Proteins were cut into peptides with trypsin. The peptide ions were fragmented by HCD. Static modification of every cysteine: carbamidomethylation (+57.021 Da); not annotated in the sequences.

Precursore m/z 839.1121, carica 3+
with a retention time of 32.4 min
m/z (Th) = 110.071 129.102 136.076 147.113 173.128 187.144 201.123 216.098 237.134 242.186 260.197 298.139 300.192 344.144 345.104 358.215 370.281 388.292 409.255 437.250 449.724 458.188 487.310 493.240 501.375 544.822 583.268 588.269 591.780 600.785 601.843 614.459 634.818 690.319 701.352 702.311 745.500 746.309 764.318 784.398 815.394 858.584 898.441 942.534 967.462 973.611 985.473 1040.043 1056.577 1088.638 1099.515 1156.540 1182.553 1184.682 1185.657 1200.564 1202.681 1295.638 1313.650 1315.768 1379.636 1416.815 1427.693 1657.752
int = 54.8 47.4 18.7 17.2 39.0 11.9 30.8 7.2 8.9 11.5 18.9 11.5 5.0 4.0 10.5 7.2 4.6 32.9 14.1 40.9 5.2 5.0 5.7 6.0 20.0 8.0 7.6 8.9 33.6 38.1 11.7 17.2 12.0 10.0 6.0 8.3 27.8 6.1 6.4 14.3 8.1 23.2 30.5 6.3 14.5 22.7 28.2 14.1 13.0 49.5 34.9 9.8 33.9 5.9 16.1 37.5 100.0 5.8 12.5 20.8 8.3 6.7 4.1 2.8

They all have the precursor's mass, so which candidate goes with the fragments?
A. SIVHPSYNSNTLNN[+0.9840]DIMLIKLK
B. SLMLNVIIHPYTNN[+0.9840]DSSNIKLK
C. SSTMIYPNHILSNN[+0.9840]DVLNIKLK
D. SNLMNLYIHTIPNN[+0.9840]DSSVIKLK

SIVHPSYNSNTLNN[+0.9840]DIMLIKLK, candidate A.

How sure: secure
Ions assigned:
| m/z | ion |
|---|---|
| 110.07 | imm(H) |
| 129.10 | y1-H2O |
| 136.08 | imm(Y) |
| 147.11 | y1 |
| 173.13 | a2 |
| 201.12 | b2 |
| 216.10 | int NT |
| 237.13 | int VH |
| 242.19 | y2-H2O |
| 260.20 | y2 |
| 300.19 | b3 |
| 344.14 | int N[+0.9840]DI |
| 345.10 | int NN[+0.9840]D |
| 358.22 | int IML |
| 370.28 | y3-H2O |
| 388.29 | y3 |
| 409.26 | a4 |
| 437.25 | b4 |
| 449.72 | b8^2+ |
| 458.19 | int LNN[+0.9840]D |
| 487.31 | y8^2+ |
| 493.24 | b9^2+ |
| 501.38 | y4 |
| 544.82 | y9^2+ |
| 591.78 | b11-H2O^2+ |
| 600.79 | b11^2+ |
| 601.84 | y10^2+ |
| 614.46 | y5 |
| 745.50 | y6 |
| 784.40 | b7 |
| 858.58 | y7 |
| 898.44 | b8 |
| 967.46 | b9-H2O |
| 973.61 | y8 |
| 985.47 | b9 |
| 1040.04 | y18^2+ |
| 1088.64 | y9 |
| 1099.52 | b10 |
| 1182.55 | b11-H2O |
| 1185.66 | y10-NH3 |
| 1200.56 | b11 |
| 1202.68 | y10 |
| 1295.64 | b12-H2O |
| 1313.65 | b12 |
| 1315.77 | y11 |
| 1416.82 | y12 |
| 1427.69 | b13 |
| 1657.75 | b15 |